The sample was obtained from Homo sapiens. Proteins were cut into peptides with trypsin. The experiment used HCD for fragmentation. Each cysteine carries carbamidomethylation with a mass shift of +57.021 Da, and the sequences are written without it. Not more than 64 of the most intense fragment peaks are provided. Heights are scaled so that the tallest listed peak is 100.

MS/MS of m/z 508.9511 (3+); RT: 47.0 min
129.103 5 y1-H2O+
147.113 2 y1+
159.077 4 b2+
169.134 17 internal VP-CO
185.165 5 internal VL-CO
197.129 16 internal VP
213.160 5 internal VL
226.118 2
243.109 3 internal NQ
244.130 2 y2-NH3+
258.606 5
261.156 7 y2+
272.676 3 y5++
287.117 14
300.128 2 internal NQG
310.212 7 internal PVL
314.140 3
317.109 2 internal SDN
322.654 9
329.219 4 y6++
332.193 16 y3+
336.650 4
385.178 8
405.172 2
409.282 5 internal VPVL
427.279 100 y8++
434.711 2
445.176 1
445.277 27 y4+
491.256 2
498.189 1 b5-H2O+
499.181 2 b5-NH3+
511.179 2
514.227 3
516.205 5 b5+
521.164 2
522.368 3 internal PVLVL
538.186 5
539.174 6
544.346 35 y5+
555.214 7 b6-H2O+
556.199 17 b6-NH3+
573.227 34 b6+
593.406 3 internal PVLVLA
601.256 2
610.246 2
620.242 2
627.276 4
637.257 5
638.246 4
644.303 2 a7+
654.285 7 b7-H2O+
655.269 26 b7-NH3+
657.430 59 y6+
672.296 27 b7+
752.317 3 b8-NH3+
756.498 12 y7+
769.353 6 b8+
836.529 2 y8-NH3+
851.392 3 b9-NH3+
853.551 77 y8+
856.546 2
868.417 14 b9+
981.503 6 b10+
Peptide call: ASDNQGVPVLVLANK [0.99]
Modified residues: none | Formula: C66H113N19O22 | Calculated monoisotopic mass: 1523.8308 Da | Precursor mass error: +0.5 ppm | Intensity explained: 87% | Cleavages seen: 11 of 14 | Taxon: Homo sapiens | Stretches of unproven order: A1-S2, D3-Q5